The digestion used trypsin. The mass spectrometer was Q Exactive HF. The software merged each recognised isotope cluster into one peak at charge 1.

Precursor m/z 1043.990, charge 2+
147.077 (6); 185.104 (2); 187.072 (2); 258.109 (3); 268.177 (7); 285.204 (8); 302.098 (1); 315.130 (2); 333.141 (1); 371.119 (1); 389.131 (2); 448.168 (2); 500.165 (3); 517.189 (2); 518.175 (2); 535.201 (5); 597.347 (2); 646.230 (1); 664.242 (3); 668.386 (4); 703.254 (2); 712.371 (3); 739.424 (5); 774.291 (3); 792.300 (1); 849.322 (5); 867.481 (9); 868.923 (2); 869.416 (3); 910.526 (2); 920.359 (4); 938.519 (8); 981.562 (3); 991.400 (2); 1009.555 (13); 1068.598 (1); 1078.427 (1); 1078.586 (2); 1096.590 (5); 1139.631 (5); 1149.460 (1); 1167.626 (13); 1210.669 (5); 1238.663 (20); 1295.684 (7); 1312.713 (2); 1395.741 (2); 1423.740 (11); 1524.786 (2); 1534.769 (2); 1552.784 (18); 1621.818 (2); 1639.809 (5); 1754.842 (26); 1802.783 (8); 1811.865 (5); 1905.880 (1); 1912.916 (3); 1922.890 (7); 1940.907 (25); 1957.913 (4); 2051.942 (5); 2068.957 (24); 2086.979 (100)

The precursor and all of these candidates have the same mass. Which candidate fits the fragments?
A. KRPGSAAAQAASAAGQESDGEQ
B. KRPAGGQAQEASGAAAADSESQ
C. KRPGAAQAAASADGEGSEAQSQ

A.

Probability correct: 99%
Peak annotations: 147.077 = y1; 187.072 = int(GE); 258.109 = y2-H2O; 268.177 = b2-NH3; 285.204 = b2; 302.098 = int(DGE); 315.130 = y3-H2O; 333.141 = y3; 389.131 = int(ESDG); 448.168 = y4; 517.189 = y5-H2O; 518.175 = y5-NH3; 535.201 = y5; 597.347 = b6; 646.230 = y6-H2O; 664.242 = y6; 668.386 = b7; 712.371 = b16++; 739.424 = b8; 774.291 = y7-H2O; 792.300 = y7; 849.322 = y8; 867.481 = b9; 868.923 = b19-H2O++; 869.416 = b19-NH3++; 910.526 = a10; 920.359 = y9; 938.519 = b10; 981.562 = a11; 991.400 = y10; 1009.555 = b11; 1068.598 = a12; 1078.427 = y11; 1078.586 = b12-H2O; 1096.590 = b12; 1139.631 = a13; 1149.460 = y12; 1167.626 = b13; 1210.669 = a14; 1238.663 = b14; 1295.684 = b15; 1395.741 = a16; 1423.740 = b16; 1524.786 = a17; 1534.769 = b17-H2O; 1552.784 = b17; 1621.818 = b18-H2O; 1639.809 = b18; 1754.842 = b19; 1802.783 = y20; 1811.865 = b20; 1912.916 = a21; 1922.890 = b21-H2O; 1940.907 = b21; 2086.979 = precursor